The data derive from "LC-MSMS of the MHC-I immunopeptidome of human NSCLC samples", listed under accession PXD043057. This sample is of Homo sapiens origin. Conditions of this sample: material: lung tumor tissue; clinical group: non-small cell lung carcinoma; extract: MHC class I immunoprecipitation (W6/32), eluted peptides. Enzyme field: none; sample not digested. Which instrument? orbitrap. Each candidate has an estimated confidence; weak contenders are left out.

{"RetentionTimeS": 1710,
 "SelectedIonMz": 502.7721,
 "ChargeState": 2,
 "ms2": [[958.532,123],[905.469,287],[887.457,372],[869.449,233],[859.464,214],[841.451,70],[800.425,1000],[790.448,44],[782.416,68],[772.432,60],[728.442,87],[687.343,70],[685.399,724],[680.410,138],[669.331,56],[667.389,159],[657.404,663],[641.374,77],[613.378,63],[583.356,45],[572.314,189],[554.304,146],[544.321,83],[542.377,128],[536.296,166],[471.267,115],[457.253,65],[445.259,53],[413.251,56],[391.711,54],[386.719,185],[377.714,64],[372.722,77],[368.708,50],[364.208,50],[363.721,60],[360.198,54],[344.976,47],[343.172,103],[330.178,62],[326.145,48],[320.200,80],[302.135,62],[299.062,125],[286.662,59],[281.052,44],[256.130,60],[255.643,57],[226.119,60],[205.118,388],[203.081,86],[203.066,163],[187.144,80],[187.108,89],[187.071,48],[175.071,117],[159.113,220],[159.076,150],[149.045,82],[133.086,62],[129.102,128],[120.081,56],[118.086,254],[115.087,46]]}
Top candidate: DARKTLDSV (0.99)
Protein match: Prelamin-A/C (LMNA, P02545) | Location: 87-95 | Taxon: Homo sapiens | Precursor neutral mass: 1003.530 Da
Peaks accounted for:
118.086  y(1)
205.118  y(2)
445.259  y(8)++
187.071  b(2)
343.172  b(3)
471.267  b(4)
572.314  b(5)
286.662  b(5)++
685.399  b(6)
800.425  b(7)
887.457  b(8)
187.108  y(2)-H2O
302.135  y(3)-H2O
326.145  b(3)-NH3
554.304  b(5)-H2O
667.389  b(6)-H2O
782.416  b(7)-H2O
391.711  b(7)-H2O++
869.449  b(8)-H2O
159.076  a(2)
544.321  a(5)
657.404  a(6)
772.432  a(7)
859.464  a(8)
175.071  internal DS-CO
203.066  internal DS